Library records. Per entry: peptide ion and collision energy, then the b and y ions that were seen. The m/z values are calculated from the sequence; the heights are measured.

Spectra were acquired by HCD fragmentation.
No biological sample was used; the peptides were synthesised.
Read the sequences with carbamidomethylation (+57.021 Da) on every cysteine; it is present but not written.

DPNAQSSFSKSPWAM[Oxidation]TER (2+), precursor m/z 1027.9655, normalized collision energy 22
175.119 1 y1
398.167 2 b4
526.226 2 b5
623.282 1 y5
829.386 2 y14^2
864.904 3 y15^2
906.414 5 y7
921.926 5 y16^2
970.452 100 y17^2
993.446 7 y8
1062.485 4 b10
1121.541 2 y9
1149.517 3 b11
1208.573 3 y10
1355.641 2 y11
1442.673 2 y12
1529.705 2 y13
1657.764 1 y14

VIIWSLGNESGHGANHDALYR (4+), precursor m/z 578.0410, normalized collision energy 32
175.119 19 y1
213.160 100 b2
326.244 19 b3
338.182 6 y2
387.698 4 y6^2
433.206 3 y12^3
444.720 3 y7^2
451.266 4 y3
480.238 3 y8^2
508.749 9 y9^2
512.323 4 b4
514.234 4 y14^3
522.303 20 y4
533.242 22 y15^3
558.278 5 b16^3
570.936 20 y16^3
599.947 23 y17^3
605.789 11 y11^2
637.330 13 y5
649.305 31 y12^2
661.973 11 y18^3
699.668 3 y19^3
713.827 13 y13^2
770.848 16 y14^2
774.389 6 y6
799.359 81 y15^2
855.901 30 y16^2
888.432 6 y7
899.417 71 y17^2
992.456 10 y18^2
1016.491 8 y9

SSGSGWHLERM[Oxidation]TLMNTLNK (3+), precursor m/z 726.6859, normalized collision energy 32
131.081 4 y2^2
147.113 80 y1
175.071 46 b2
232.093 5 b3
261.156 100 y2
319.125 8 b4
374.240 5 y3
475.287 5 y4
549.260 8 b10^2
562.226 8 b6
589.330 7 y5
619.323 8 y10^2
622.777 9 b11^2
673.301 20 b12^2
683.844 35 y11^2
699.284 20 b7
720.371 37 y6
729.843 18 b13^2
740.387 43 y12^2
795.364 20 b14^2
808.916 58 y13^2
812.369 10 b8
833.455 22 y7
852.385 34 b15^2
901.956 48 y14^2
930.466 34 y15^2
941.411 8 b9
959.451 9 b17^2
973.982 17 y16^2
1002.493 54 y17^2
1016.472 11 b18^2